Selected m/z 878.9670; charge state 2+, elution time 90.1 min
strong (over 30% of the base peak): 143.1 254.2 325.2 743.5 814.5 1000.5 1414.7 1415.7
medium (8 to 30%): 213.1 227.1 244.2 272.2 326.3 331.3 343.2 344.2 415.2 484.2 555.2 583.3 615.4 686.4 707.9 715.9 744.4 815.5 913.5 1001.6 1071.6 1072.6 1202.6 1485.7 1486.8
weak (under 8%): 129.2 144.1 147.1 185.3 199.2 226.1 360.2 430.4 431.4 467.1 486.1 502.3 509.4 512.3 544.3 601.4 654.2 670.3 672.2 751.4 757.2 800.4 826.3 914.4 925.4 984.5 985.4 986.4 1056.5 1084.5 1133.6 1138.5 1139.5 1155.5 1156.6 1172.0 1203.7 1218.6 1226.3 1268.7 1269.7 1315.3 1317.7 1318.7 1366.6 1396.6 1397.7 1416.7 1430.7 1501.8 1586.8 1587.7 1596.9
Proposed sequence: [Carbamidomethyl]-ITAPDMASVAGAANVAIK
Confidence: 80%
Also possible: something else - 20%
Labelled peaks:
- 1414.7: y15
- 254.2: b2-H2O
- 325.2: b3-H2O
- 1415.7: y15 M+1
- 143.1: a1
- 814.5: y9
- 743.5: y8
- 1000.5: y11
- 1071.6: y12
- 1485.7: y16
- 272.2: b2
- 707.9: y15^2+
- 1486.8: y16 M+1
- 913.5: y10
- 815.5: y9 M+1
- 1001.6: y11 M+1
- 1072.6: y12 M+1
- 615.4: y6
- 555.2: b5
- 244.2: a2
- 686.4: y7 or b6
- 744.4: y8 M+1
- 331.3: y3
- 1202.6: y13
- 343.2: b3
- 1317.7: y14
- 147.1: y1
- 430.4: y4
- 1586.8: y17
- 544.3: y5
- 914.4: y10 M+1
- 1203.7: y13 M+1
- 1397.7: y15-NH3
- 826.3: b8-H2O
- 1587.7: y17 M+1
- 1318.7: y14 M+1
- 925.4: b9-H2O

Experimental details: The sample comes from Danio rerio. Recorded for this sample: material: extracellular vesicles. Digestion was done with trypsin. The measurements used LTQ Orbitrap as the mass spectrometer and HCD for fragmentation. MS2 resolution: low (0.5 m/z tolerance).